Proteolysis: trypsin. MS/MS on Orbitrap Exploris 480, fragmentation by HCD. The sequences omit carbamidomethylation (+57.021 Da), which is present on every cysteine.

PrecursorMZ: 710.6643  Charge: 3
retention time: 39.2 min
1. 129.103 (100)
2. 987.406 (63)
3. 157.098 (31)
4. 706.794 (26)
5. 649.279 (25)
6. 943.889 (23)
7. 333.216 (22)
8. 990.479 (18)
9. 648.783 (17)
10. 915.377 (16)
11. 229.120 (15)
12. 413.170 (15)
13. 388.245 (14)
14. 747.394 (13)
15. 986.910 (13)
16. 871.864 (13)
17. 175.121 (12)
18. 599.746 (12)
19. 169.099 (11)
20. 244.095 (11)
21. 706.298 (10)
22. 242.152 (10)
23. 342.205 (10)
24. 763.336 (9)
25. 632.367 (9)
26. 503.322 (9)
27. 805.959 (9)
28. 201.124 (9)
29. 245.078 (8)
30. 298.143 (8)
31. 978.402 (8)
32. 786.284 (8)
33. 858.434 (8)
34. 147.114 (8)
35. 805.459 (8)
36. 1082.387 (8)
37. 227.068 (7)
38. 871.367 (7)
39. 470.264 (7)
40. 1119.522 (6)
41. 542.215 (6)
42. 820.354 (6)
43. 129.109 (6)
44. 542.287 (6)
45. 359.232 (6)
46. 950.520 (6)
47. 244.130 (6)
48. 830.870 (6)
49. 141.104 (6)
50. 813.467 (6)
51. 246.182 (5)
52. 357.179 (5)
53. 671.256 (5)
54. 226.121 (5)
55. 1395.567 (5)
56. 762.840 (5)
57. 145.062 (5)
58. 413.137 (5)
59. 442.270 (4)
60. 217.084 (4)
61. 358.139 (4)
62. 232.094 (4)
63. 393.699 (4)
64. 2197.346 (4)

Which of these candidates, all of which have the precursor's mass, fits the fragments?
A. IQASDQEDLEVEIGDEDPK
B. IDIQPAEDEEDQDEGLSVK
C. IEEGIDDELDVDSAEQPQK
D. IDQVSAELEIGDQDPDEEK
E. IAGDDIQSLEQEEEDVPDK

B, sequence IDIQPAEDEEDQDEGLSVK.

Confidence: secure
Explained peaks: 129.103 -> y1-H2O, 147.114 -> y1, 201.124 -> a2, 229.120 -> b2, 246.182 -> y2, 333.216 -> y3, 342.205 -> b3, 442.270 -> a4, 470.264 -> b4, 503.322 -> y5, 632.367 -> y6, 747.394 -> y7, 830.870 -> y15++, 858.434 -> y8-NH3, 990.479 -> y9, 1119.522 -> y10